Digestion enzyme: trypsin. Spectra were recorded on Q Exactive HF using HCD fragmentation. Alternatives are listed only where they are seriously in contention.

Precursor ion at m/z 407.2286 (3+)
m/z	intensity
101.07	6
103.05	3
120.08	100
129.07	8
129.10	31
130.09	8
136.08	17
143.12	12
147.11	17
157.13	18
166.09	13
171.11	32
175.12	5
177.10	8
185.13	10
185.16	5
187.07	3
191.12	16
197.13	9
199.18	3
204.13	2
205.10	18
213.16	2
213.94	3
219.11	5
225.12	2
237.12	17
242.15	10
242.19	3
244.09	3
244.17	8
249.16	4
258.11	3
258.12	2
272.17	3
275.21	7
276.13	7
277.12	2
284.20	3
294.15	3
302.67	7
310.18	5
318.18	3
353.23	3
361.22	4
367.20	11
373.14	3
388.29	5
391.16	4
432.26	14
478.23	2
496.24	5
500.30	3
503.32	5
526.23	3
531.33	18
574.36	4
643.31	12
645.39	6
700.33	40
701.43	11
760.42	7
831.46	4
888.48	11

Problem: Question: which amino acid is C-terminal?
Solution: Lysine, symbol K.

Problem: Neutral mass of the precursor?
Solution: A neutral mass of 1218.664 Da follows from (m/z − 1.00728) × 3.

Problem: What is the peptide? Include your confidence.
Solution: {"IAFGADAADIKK": "99%"}

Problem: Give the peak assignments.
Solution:
120.08,Imm-F
129.10,y1-H2O
157.13,a2
147.11,y1
888.48,y9
185.13,b2
130.09,y1-NH3
275.21,y2
760.42,y7
276.13,int AFG
645.39,y6
388.29,y3
503.32,y4
831.46,y8
391.16,int FGAD
574.36,y5
258.11,int ADA
244.09,int GAD
373.14,int DAAD

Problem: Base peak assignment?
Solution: The signal at m/z 120.08 is annotated Imm-F: the immonium ion of phenylalanine.

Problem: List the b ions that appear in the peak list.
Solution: b2.

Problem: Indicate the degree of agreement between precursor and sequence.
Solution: m/z (calc) = 407.2276; error = +2.6 ppm.